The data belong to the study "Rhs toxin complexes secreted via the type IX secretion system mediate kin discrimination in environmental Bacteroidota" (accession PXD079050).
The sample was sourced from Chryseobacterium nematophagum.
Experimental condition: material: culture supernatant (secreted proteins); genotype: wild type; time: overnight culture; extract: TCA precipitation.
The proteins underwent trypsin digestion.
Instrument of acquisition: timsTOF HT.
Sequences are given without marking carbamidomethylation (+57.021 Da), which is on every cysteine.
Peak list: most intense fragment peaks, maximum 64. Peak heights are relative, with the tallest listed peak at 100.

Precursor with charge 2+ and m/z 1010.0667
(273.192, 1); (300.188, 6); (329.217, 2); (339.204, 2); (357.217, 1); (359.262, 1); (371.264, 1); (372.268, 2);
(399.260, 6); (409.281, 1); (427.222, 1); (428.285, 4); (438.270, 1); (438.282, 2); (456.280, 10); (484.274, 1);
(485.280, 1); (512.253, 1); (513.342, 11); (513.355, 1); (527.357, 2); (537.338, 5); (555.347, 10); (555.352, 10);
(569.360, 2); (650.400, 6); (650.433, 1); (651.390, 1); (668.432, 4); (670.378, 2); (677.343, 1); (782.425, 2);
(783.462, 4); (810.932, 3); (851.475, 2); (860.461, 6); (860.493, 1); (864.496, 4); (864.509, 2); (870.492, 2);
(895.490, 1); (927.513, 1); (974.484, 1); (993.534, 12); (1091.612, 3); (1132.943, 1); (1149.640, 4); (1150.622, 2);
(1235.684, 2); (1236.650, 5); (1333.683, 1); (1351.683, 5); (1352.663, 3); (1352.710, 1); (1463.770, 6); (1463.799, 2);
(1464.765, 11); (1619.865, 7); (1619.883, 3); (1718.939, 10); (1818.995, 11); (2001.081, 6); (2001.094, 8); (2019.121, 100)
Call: TVVVGVLDSGVQ(deam)VDHPGLVK - 99%
Error: +7.0 ppm; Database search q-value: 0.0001; From protein: Peptidase S8 (D1632_14605, A0A3M7L7S0); Position in protein: 67-86; Protein's organism: Chryseobacterium nematophagum; Measured neutral mass: 2018.119 Da; Stretches of unproven order: T1-V2, V13-D14, P16-G17, L18-K20
Annotation:
| m/z | ion |
|---|---|
| 2019.121 | parent |
| 993.534 | y9 |
| 1818.995 | y18 |
| 1464.765 | y14 |
| 513.342 | y5 |
| 555.352 | b6 |
| 456.280 | b5 |
| 399.260 | b4 |
| 860.461 | y17^2 |
| 650.400 | y6 |
| 300.188 | b3 |
| 1236.650 | y12 |
| 1351.683 | y13 |
| 537.338 | b6-H2O |
| 783.462 | b8 |
| 428.285 | a5 |
| 864.496 | y8 |
| 668.432 | b7 |
| 1149.640 | y11 |
| 810.932 | y16^2 |
| 527.357 | a6 |
| 782.425 | y15^2 |
| 870.492 | b9 |
| 851.475 | y17-H2O^2 |
| 371.264 | a4 |
| 438.270 | b5-H2O |
| 1333.683 | y13-H2O |
| 359.262 | y3 |
| 1352.710 | b14-NH3 |
| 650.433 | b7-H2O |
| 927.513 | b10 |